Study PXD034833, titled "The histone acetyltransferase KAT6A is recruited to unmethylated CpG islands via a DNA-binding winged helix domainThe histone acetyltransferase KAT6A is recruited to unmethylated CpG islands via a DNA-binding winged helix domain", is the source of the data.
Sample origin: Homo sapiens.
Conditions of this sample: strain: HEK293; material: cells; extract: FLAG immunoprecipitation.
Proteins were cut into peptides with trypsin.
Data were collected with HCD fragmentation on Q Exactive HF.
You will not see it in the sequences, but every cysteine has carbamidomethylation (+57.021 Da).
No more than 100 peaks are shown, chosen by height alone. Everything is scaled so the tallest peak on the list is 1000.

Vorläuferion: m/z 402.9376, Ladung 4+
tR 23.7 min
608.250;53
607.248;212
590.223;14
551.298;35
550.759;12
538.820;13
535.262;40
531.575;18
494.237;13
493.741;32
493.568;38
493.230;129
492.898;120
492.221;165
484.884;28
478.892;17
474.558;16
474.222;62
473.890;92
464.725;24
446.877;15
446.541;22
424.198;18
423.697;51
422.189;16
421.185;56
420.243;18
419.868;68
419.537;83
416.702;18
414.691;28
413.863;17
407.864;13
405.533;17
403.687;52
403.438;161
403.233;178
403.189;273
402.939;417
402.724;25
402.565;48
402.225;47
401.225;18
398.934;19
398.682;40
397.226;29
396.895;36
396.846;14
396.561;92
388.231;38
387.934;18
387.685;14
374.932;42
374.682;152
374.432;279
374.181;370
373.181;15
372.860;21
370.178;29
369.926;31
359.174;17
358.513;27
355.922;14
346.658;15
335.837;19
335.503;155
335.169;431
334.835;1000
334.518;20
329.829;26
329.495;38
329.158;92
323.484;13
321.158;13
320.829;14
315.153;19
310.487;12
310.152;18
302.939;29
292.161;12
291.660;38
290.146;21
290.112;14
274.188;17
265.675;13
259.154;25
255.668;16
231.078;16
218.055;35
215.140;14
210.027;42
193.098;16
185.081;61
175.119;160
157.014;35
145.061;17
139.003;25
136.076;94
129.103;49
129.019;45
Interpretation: DGYRDGPRRDMDR, confident
Modifications: none; Formula: C63H101N25O23S; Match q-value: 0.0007; Taxon: Homo sapiens; Stretches of unproven order: G2-R4, G6-R8
Marked peaks:
136.076  imm(Y)
145.061  a(2)
175.119  y(1)
290.146  y(2)
329.158  int RDG
334.835  y(8) 3+
335.169  y(8) 3+ isotope
335.503  y(8) 3+ 2nd isotope
335.837  y(8) 3+ 3rd isotope
346.658  y(5) 2+
358.513  b(9) 3+
373.181  y(9) 3+
374.181  y(12) 4+
374.432  y(12) 4+ isotope
374.682  y(12) 4+ 2nd isotope
374.932  y(12) 4+ 3rd isotope
398.682  p-NH3 4+
398.934  p-NH3 4+ isotope
402.939  p 4+
403.189  p 4+ isotope
403.438  p 4+ 2nd isotope
403.687  p 4+ 3rd isotope
421.185  y(3)
422.189  y(3) isotope
464.725  y(7)-NH3 2+
492.221  b(4)
493.230  y(8)-NH3 2+
590.223  b(5)-NH3
607.248  b(5)
608.250  b(5) isotope